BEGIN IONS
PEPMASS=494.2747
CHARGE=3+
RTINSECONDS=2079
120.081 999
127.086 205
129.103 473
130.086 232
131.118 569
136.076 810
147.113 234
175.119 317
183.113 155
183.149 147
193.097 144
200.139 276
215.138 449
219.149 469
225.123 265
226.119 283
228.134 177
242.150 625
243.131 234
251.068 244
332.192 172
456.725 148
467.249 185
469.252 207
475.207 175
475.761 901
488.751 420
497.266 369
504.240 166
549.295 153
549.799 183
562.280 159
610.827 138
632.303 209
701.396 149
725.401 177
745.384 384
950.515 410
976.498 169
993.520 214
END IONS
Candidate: unknown

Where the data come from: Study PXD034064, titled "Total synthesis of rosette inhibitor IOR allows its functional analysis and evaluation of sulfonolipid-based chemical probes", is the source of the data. Digestion of the proteins employed trypsin.